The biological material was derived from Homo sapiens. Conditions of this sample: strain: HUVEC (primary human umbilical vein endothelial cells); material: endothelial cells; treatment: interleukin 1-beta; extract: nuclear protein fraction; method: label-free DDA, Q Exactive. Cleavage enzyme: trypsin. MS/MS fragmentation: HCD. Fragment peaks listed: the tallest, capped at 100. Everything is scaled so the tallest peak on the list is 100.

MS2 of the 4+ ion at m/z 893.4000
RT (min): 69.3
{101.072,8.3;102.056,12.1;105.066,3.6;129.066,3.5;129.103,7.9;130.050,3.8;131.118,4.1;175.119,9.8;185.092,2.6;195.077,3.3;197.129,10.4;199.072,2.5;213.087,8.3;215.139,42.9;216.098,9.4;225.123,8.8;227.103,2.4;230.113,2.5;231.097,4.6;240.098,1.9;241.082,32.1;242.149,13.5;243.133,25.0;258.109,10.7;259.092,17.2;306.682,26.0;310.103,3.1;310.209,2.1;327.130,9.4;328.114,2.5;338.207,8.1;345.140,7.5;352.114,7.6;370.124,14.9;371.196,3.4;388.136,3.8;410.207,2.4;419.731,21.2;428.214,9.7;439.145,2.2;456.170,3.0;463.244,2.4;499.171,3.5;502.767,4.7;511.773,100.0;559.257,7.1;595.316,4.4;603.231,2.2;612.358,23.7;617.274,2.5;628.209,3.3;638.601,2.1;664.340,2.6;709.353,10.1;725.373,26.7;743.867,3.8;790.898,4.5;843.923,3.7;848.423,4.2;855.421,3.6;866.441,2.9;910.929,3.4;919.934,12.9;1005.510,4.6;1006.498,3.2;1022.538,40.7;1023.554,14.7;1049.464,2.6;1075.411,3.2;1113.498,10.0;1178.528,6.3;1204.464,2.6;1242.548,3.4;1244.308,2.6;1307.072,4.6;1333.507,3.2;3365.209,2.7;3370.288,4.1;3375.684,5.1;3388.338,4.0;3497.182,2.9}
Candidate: ELLQESQEEEEEEEEEMPSKDPSPEPPSRR at M+1 - 0.90
Modified residues: none
Chemical formula: C146H229N39O63S
Share of listed intensity explained: 77%
Protein: Prolyl 3-hydroxylase 3 (P3H3, Q8IVL6)
Residues: 689-718
Protein's organism: Homo sapiens
Observed mass: 3569.571 Da (M+1 peak)
Residues the ladder does not order: E1-L2, L3-E8, P18-D21, P24-E25, P26-R29
Assignments: [(101.07, "Imm-Q"), (102.06, "a1"), (175.12, "y1"), (185.09, "int(PS)"), (213.09, "int(DP)"), (215.14, "a2"), (216.10, "int(SQ)"), (225.12, "b2-H2O"), (227.10, "int(PE)"), (230.11, "int(QE-CO)"), (231.10, "int(EE-CO)"), (240.10, "int(QE-H2O)"), (241.08, "int(EE-H2O)"), (242.15, "int(LQ)"), (243.13, "b2"), (258.11, "int(QE)"), (259.09, "int(EE)"), (306.68, "y5++"), (327.13, "int(QES-H2O)"), (338.21, "b3-H2O"), (345.14, "int(QES)"), (370.12, "int(EEE-H2O)"), (388.14, "int(EEE)"), (419.73, "y7++"), (428.21, "int(PSKD)"), (463.24, "y8++"), (502.77, "y9-H2O++"), (511.77, "y9++"), (595.32, "b5-H2O"), (612.36, "y5"), (664.34, "int(PEPPSR)"), (725.37, "y13++"), (790.90, "y14++"), (855.42, "y15++"), (910.93, "y16-H2O++"), (919.93, "y16++"), (1005.51, "y9-NH3"), (1022.54, "y9"), (1113.50, "y19++"), (1242.55, "y21++"), (1307.07, "y22++")]